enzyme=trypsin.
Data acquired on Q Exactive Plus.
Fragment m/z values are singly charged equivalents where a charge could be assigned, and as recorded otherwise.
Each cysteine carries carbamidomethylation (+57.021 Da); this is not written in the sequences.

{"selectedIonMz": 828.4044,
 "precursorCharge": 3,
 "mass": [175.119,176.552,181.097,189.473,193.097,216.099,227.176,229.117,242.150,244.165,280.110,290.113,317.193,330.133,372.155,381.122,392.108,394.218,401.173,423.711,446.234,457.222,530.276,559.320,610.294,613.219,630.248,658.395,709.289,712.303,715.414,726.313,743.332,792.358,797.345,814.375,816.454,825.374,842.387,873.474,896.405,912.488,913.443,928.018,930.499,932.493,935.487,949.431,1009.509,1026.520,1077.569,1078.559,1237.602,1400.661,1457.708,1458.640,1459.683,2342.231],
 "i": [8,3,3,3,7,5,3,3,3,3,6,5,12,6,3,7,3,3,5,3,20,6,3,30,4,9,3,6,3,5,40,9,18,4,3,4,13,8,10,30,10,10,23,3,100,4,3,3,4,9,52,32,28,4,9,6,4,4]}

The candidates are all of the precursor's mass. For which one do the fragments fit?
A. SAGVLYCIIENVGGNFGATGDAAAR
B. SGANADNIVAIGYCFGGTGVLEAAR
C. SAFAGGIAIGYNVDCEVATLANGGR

(B)

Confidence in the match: 0.99
Fragment assignments: y1 175.119 | b3 216.099 | internal-AIG 242.150 | y3 317.193 | internal-GYC 381.122 | b5 401.173 | y4 446.234 | y11-H2O(2+) 530.276 | y5 559.320 | y12-H2O(2+) 610.294 | b7-NH3 613.219 | b7 630.248 | y6 658.395 | y7 715.414 | b8-NH3 726.313 | b8 743.332 | y8 816.454 | b9-NH3 825.374 | b9 842.387 | y9 873.474 | b10-NH3 896.405 | y10-H2O 912.488 | b10 913.443 | y10 930.499 | b11-NH3 1009.509 | b11 1026.520 | y11 1077.569 | y12 1237.602 | y13 1400.661